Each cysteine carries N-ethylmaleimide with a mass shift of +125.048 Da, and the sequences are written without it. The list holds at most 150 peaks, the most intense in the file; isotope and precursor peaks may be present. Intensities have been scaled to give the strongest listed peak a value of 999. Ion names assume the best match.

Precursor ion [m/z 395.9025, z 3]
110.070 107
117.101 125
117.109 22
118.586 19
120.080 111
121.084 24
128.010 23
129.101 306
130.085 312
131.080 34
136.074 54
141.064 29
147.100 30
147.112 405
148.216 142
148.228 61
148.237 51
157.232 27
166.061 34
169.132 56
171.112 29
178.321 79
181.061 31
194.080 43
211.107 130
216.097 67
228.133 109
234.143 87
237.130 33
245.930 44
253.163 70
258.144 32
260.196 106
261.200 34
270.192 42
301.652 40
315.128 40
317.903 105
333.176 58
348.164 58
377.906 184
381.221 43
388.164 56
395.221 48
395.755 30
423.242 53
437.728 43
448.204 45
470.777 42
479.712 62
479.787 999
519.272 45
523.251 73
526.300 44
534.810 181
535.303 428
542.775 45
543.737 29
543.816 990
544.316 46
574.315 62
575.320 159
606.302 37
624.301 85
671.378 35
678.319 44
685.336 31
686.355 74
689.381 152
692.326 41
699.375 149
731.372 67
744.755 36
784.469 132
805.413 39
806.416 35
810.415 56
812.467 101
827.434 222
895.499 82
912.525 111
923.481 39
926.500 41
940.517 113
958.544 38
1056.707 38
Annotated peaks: [(129.101, "y1-H2O"), (130.085, "y1-NH3"), (147.112, "y1"), (171.112, "int GL"), (211.107, "b2-NH3"), (228.133, "b2"), (258.144, "int SGL"), (260.196, "y2"), (261.200, "y2 M+1"), (270.192, "int IR"), (423.242, "y8^2"), (470.777, "y9-H2O^2"), (479.787, "y9^2"), (534.810, "y10-H2O^2"), (535.303, "y10-NH3^2"), (543.816, "y10^2"), (544.316, "y10^2 M+1"), (574.315, "y6-H2O"), (671.378, "y7-H2O"), (689.381, "y7"), (926.500, "b9")]
Rank 1: VQIRPTSSGLK
Certainty: secure
Mods: none; Chemical formula: C51H92N16O16; Monoisotopic mass: 1184.6877 Da; Precursor mass error: -1.7 ppm; Matched intensity: 52%; Cleavages seen: 6 of 10; Observed mass: 1184.686 Da

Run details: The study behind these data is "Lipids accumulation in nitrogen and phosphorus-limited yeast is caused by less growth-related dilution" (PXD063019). Organisms in this study: Yarrowia lipolytica and Rhodotorula toruloides. Sample conditions: strain: IFO0880; material: cells; method: label-free data-dependent acquisition, Orbitrap Fusion Lumos. Enzyme: trypsin. MS/MS fragmentation: HCD.